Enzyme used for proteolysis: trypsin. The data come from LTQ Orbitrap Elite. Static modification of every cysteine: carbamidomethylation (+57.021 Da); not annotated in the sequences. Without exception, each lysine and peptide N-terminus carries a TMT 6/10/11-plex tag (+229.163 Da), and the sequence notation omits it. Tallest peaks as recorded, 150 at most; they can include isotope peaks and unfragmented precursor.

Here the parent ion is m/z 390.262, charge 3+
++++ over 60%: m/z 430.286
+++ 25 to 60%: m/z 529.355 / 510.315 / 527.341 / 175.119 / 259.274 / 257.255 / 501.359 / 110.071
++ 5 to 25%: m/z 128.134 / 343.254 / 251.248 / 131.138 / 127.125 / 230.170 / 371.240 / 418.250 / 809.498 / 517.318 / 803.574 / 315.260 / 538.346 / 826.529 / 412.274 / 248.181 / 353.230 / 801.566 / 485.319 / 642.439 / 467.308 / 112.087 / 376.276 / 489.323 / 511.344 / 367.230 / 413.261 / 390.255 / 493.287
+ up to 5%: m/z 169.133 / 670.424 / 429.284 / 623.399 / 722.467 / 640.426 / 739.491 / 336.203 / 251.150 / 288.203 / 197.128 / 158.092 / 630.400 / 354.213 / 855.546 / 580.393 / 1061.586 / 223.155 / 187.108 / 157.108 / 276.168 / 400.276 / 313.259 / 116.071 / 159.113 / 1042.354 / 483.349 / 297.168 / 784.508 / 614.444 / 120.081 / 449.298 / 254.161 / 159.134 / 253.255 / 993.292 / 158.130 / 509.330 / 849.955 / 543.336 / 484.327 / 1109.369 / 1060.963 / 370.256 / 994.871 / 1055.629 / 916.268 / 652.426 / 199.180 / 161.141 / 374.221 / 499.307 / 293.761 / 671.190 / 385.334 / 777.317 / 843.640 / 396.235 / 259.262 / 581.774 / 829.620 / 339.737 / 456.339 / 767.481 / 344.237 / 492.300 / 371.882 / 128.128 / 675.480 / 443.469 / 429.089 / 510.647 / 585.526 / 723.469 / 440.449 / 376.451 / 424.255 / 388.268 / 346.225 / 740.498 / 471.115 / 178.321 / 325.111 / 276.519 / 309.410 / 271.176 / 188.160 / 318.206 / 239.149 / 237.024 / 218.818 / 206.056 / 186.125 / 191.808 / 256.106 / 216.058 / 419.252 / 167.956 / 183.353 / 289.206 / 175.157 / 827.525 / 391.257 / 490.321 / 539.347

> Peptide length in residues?
The peptide has 8 residues.

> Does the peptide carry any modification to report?
The answer is no.

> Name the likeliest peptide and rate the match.
LSVIPVRR
Confidence: confident, 99%

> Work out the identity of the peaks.
112.087 immonium R-NH3 | 127.125 tag reporter | 128.128 tag reporter | 128.134 tag reporter | 131.138 tag reporter | 157.108 y1-H2O | 158.092 y1-NH3 | 159.113 internal SV-CO | 169.133 internal PV-CO | 175.119 y1 | 187.108 internal SV | 197.128 internal PV | 230.170 whole tag | 315.260 a1 | 343.254 b1 | 353.230 internal PVR | 412.274 b2-H2O | 413.261 y3-NH3 | 430.286 b2 | 489.323 b7-NH3(2+) | 501.359 a3 | 509.330 y4-H2O | 510.315 y4-NH3 | 511.344 b3-H2O | 527.341 y4 | 529.355 b3 | 614.444 a4 | 623.399 y5-NH3 | 640.426 y5 | 642.439 b4 | 722.467 y6-NH3 | 723.469 y6-NH3 isotope | 739.491 b5 | 740.498 b5 isotope | 809.498 y7-NH3 | 826.529 y7

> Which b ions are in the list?
b1, b2, b3, b4 and b5.

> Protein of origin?
Small ribosomal subunit protein uS5 (MGAL_10B072750, A0A8B6HN22), residues 204 to 211.

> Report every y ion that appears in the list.
y1, y4, y5 and y7.